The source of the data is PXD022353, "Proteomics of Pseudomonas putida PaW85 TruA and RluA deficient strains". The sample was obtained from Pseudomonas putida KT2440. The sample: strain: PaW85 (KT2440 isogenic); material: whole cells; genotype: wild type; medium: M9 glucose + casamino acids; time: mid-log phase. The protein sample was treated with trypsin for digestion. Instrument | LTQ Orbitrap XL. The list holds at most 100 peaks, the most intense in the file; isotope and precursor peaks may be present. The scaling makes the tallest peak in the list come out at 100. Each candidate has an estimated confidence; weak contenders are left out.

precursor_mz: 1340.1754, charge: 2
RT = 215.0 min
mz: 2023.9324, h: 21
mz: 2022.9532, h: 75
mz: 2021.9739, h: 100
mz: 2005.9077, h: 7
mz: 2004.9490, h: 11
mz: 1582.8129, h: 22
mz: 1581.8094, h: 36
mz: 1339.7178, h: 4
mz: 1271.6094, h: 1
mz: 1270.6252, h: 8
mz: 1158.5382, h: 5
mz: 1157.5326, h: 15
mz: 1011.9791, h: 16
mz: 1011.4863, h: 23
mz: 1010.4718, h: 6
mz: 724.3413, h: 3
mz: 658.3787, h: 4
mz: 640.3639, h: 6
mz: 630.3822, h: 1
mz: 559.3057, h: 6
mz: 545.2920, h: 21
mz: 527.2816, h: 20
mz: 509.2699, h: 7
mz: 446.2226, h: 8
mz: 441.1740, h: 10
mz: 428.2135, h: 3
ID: VASSSLIPNNDPTLLFTNAGMNQFK
Probability: 90%
Formula: C118H187N31O38S
Error: -0.4 ppm
Explained intensity: 70%
Bonds covered: 7 of 24
Species: Pseudomonas putida
Neutral mass: 2678.336 Da
Ions assigned:
724.3413  y6
1010.4718  y9
1157.5326  y10
1270.6252  y11
1581.8094  y14
2021.9739  y18
1011.4863  y18++
545.2920  b6
658.3787  b7
2004.9490  y18-NH3
527.2816  b6-H2O
640.3639  b7-H2O
630.3822  a7
441.1740  PNND internal
1011.9791  y18++ isotope
1158.5382  y10 isotope
1582.8129  y14 isotope